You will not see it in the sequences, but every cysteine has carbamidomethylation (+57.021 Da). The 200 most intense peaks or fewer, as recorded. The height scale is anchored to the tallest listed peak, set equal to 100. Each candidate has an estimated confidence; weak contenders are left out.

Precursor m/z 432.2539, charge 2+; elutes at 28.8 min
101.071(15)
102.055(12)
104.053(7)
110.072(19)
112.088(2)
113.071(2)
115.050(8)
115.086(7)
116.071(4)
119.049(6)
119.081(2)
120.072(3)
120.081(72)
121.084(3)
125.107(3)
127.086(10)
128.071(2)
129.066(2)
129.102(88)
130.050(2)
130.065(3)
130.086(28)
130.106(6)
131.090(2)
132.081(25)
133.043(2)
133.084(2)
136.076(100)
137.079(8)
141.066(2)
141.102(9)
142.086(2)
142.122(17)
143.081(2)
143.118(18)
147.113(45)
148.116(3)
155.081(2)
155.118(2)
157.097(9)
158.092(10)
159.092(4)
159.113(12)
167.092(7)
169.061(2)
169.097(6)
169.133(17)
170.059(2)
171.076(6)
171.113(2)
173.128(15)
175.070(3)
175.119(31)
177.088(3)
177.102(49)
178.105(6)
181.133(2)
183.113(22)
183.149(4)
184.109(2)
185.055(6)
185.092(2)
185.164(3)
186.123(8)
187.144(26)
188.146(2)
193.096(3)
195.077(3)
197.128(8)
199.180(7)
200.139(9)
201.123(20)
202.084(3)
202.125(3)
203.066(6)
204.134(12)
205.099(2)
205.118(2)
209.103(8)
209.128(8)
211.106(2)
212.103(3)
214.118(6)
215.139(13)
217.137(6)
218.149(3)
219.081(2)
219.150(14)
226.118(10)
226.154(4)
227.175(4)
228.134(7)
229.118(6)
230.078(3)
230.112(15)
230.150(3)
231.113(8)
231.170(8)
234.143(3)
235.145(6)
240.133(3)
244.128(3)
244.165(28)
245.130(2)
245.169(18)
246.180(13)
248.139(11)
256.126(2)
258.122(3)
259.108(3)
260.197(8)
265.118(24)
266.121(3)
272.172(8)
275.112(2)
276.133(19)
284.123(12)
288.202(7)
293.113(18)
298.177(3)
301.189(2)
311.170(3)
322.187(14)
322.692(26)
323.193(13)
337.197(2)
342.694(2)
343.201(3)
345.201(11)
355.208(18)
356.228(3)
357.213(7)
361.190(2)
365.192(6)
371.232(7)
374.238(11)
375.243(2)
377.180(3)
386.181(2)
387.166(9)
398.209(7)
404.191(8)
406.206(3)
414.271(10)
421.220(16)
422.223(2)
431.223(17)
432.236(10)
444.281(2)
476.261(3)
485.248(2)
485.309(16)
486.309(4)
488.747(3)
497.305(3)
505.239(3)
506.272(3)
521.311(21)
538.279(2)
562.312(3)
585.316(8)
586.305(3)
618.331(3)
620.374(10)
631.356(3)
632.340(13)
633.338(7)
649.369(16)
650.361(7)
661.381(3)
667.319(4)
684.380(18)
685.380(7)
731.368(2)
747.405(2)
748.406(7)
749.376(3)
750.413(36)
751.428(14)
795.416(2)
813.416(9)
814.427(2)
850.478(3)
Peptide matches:
1. ITQFQVK (confidence 99%)
Mods: none; Chemical formula: C40H66N10O11; Monoisotopic mass: 862.4913 Da; Error: +2.3 ppm; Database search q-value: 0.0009; Residues the ladder does not order: none
Peak assignments: 101.07 -> immonium Q; 120.08 -> immonium F; 121.08 -> immonium F+i; 129.10 -> y1-H2O; 130.09 -> y1-NH3; 131.09 -> y1-NH3+i; 147.11 -> y1; 148.12 -> y1+i; 187.14 -> a2; 188.15 -> a2+i; 197.13 -> b2-H2O; 215.14 -> b2; 246.18 -> y2; 343.20 -> b3; 356.23 -> y3-H2O; 357.21 -> y3-NH3; 374.24 -> y3; 375.24 -> y3+i; 377.18 -> TQF internal; 404.19 -> QFQ internal; 505.24 -> TQFQ internal; 521.31 -> y4; 618.33 -> b5; 632.34 -> y5-NH3; 633.34 -> y5-NH3+i; 649.37 -> y5; 750.41 -> y6

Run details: For digestion, trypsin was used. How were the spectra acquired? On Q Exactive, using HCD.